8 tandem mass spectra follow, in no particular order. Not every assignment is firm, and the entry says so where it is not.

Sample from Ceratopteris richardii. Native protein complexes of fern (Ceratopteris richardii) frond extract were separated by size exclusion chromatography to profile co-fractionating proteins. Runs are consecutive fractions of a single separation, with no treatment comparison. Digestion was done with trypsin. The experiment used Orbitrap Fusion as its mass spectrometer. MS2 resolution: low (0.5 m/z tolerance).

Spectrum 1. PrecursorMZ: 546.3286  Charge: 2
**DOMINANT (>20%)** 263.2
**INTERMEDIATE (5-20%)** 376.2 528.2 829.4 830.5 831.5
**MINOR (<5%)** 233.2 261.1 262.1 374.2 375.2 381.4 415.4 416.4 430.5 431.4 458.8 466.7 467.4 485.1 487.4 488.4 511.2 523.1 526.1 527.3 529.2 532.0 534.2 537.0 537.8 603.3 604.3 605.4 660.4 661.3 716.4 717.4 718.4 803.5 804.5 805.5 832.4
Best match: unassigned

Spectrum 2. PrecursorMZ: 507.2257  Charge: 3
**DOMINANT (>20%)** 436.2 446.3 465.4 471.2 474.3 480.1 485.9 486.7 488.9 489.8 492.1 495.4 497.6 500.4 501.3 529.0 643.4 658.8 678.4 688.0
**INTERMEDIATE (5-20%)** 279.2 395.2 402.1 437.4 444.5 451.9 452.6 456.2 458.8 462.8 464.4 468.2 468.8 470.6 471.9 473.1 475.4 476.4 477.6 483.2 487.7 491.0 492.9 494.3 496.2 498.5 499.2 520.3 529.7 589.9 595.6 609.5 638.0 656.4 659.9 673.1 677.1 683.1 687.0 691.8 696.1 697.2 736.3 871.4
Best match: unknown

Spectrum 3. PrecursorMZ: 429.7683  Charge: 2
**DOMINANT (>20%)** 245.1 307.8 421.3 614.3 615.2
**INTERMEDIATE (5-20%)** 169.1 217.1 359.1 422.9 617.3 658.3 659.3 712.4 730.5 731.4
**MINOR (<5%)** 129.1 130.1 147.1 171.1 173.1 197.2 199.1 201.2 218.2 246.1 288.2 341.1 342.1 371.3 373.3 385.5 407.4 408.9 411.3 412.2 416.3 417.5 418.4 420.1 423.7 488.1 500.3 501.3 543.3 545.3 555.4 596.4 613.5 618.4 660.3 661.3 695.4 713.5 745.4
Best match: KIEELVK [90%]
Monoisotopic mass: 857.5222 Da
Error: -0.2 ppm
Bond coverage: 6 of 6
Peak assignments:
* 147.1 = y1
* 245.1 = y4^2
* 617.3 = y5
* 730.5 = y6
* 500.3 = b4
* 613.5 = b5
* 712.4 = b6
* 129.1 = y1-H2O
* 596.4 = b5-NH3
* 501.3 = b4+i
* 618.4 = y5+i
* 731.4 = y6+i

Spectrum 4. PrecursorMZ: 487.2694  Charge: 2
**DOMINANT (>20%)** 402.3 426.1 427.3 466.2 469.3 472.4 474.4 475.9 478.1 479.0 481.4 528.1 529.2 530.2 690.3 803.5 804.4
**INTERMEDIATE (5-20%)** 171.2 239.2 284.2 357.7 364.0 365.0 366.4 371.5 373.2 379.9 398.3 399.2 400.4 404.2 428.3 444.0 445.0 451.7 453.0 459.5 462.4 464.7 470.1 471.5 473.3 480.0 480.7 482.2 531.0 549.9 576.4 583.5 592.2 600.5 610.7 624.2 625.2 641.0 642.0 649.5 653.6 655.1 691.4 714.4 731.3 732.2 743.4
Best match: AVINNEVSK [85%]
Monoisotopic mass: 972.5240 Da
Error: +0.2 ppm
Bond coverage: 5 of 8
Peak assignments:
* 462.4 = y4
* 576.4 = y5
* 690.3 = y6
* 803.5 = y7
* 402.3 = y7^2
* 451.7 = y8^2
* 171.2 = b2
* 284.2 = b3
* 398.3 = b4
* 624.2 = b6-NH3
* 478.1 = parent-H2O^2
* 691.4 = y6+i
* 804.4 = y7+i

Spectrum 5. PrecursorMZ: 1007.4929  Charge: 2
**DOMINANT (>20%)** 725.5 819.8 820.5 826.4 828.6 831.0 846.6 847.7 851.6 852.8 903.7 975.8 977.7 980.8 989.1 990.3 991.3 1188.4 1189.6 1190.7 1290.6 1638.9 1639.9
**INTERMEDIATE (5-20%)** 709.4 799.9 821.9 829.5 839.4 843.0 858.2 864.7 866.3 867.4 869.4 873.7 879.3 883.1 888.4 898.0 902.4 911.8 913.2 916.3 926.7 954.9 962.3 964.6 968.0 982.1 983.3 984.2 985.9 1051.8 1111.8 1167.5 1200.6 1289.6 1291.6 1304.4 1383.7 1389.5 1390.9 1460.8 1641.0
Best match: not identified

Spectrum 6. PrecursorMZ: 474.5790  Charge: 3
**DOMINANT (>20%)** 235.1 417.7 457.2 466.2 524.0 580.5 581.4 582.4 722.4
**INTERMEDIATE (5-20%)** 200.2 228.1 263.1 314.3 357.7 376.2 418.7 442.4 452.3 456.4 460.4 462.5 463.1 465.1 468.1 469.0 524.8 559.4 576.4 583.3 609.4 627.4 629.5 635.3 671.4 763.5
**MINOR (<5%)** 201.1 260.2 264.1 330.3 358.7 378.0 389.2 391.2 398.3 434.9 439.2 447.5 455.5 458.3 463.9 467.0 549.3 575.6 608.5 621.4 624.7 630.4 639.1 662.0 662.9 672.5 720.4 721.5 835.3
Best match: unknown

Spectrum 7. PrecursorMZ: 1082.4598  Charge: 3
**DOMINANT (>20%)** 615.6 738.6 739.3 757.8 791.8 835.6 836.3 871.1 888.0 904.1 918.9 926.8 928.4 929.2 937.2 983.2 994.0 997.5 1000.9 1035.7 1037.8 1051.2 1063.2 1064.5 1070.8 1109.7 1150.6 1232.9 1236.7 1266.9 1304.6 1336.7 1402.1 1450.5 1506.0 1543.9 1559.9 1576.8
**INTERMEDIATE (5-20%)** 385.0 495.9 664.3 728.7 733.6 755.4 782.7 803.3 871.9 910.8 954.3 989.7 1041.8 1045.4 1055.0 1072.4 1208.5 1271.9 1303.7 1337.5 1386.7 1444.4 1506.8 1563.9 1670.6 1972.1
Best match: NDNTESISNQSSLDAPADENNTSLEGDDHR [90%]
Monoisotopic mass: 3244.3624 Da
Error: -1.5 ppm
Bond coverage: 7 of 29
Peak assignments:
* 1386.7 = y12
* 835.6 = y15^2
* 871.1 = y16^2
* 1072.4 = y20^2
* 757.8 = y21^3
* 1236.7 = y23^2
* 1336.7 = y25^2
* 1576.8 = b15
* 1063.2 = y20-H2O^2
* 1150.6 = b22-H2O^2
* 928.4 = y8 or y17^2

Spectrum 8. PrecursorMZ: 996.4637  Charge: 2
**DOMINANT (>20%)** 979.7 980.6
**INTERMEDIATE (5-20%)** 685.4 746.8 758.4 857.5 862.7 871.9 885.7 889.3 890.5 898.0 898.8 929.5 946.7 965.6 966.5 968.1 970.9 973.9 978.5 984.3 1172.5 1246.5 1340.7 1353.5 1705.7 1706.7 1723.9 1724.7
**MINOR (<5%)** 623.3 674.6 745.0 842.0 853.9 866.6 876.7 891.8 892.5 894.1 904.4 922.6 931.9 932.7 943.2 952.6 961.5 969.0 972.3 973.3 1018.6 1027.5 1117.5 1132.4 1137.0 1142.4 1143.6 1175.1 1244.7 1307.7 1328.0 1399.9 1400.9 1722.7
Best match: unassigned